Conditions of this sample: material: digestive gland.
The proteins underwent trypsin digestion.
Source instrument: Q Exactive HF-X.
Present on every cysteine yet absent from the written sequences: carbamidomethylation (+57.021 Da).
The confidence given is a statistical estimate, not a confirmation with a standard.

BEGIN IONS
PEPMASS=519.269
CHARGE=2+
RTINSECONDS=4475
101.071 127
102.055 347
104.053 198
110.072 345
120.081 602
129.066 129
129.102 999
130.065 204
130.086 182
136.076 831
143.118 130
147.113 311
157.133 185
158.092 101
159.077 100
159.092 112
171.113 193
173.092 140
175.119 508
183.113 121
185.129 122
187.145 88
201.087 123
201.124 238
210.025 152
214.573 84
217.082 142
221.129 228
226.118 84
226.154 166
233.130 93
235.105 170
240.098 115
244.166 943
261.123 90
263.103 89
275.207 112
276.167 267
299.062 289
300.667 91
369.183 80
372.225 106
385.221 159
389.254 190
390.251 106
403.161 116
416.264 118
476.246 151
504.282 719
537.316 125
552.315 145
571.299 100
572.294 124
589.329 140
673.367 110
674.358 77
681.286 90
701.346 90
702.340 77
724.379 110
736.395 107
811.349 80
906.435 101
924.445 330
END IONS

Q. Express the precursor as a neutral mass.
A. 1036.523 Da, from (m/z − 1.00728) × 2.

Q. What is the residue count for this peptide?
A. Its length is 9 residues.

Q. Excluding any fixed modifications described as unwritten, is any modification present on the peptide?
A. No.

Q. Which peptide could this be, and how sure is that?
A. IGTFDPYPK
ID confidence: firm
Also possible: none in contention

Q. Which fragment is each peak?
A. 147.113 = y1; 244.166 = y2; 504.282 = y4; 924.445 = y8; 171.113 = b2; 129.102 = y1-H2O; 130.086 = y1-NH3; 226.154 = y2-H2O; 906.435 = y8-H2O; 143.118 = a2; 120.081 = immonium F; 136.076 = immonium Y

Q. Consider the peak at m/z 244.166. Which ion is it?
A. m/z 244.166 is labelled y2, which refers to the last 2 residues (PK), charge 1+.

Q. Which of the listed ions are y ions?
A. y1, y2, y4 and y8.

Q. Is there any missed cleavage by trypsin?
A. None were missed.